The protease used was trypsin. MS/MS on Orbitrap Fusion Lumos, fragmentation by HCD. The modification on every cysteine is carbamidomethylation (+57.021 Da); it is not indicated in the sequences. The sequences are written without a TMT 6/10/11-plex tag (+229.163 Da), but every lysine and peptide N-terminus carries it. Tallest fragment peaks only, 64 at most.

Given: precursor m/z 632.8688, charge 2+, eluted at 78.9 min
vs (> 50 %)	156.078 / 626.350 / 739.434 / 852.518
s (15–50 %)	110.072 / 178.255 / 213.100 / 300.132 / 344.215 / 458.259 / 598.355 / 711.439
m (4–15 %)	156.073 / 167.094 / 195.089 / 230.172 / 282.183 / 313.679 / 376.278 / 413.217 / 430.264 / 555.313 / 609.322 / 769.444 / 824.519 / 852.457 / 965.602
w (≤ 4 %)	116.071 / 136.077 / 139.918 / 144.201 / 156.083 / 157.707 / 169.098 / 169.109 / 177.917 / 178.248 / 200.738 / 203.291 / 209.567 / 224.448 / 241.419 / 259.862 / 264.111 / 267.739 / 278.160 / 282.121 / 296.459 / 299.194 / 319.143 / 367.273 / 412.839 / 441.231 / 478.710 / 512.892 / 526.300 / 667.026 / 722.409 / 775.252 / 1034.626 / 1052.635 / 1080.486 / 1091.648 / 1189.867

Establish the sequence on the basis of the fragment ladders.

Neutral mass 1263.723 Da (precursor m/z 632.8688, 2+).

y ladder as read from the C-terminus, with water plus a proton (19.018) as the base:
y1 156.078: +137.060 = H
y2 213.100: +57.022 = G
y3 300.132: +87.032 = S
y4 413.217: +113.085 = L/I
y5 526.300: +113.083 = L/I
Subtract the last y ion from the whole peptide (MH+): 738.43 = a gap, not read here

Series: b; read from: N-terminus; start: a proton (1.007):
b1 344.215: +343.208 = N with the terminal +229.16
b2 458.259: +114.044 = N
b3 555.313: +97.054 = P
b4 626.350: +71.037 = A
b5 739.434: +113.084 = L/I
b6 852.518: +113.084 = L/I
b7 965.602: +113.084 = L/I
b8 1052.635: +87.033 = S
Between the last b ion and the whole peptide (MH+ - H2O): 194.08 = a gap that could be G + H

Matched to NNPAILISGH, 1263.714 Da calc. The ladders do not distinguish L from I.

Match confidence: 99%
Peak assignments: 156.078 y1, 739.434 b5, 626.350 b4, 852.518 b6, 110.072 imm. H, 458.259 b2, 213.100 y2, 300.132 y3, 711.439 a5, 598.355 a4, 344.215 b1, 230.172 intact tag, 965.602 b7, 555.313 b3, 430.264 a2, 413.217 y4, 195.089 y2-H2O, 609.322 b4-NH3, 282.183 int PAI, 824.519 a6, 1052.635 b8, 282.121 y3-H2O, 722.409 b5-NH3, 1034.626 b8-H2O, 169.098 int PA, 526.300 y5, 441.231 b2-NH3, 1091.648 b9-H2O